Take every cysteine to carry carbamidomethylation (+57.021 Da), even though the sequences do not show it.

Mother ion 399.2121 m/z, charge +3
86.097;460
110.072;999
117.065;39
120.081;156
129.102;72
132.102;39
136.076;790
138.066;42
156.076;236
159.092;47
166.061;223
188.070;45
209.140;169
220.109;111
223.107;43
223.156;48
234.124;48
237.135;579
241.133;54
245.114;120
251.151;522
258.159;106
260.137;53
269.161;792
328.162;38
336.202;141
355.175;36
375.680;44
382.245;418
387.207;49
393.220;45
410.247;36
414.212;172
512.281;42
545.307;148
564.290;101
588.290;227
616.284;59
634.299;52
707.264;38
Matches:
1. VHVGNGSYLHL (99%)
Modified residues: none
Formula: C54H82N16O15
Theoretical neutral mass: 1194.6146 Da
Error: -0.1 ppm
Share of listed intensity explained: 73%
Cleavages seen: 8 of 10
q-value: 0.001
Observed mass: 1194.614 Da
Peptide ends: one end was not made by the enzyme
Order not shown by the fragments: V1-H2, N5-G6
Explained peaks: 132.102 -> y1 | 269.161 -> y2 | 382.245 -> y3 | 545.307 -> y4 | 237.135 -> b2 | 336.202 -> b3 | 393.220 -> b4 | 564.290 -> b6 | 251.151 -> y2-H2O | 634.299 -> b7-NH3 | 209.140 -> a2 | 328.162 -> int VGNG | 414.212 -> int YLH | 86.097 -> imm L/I | 110.072 -> imm H | 136.076 -> imm Y

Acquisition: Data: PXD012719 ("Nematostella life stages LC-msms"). Source organism: Nematostella vectensis. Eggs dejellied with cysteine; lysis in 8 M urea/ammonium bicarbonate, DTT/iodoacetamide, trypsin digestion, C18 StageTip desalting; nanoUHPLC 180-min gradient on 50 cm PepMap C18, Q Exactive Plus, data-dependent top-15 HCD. Proteins were digested with trypsin. Fragment peaks have been charge-reduced to 1+ wherever their charge could be determined.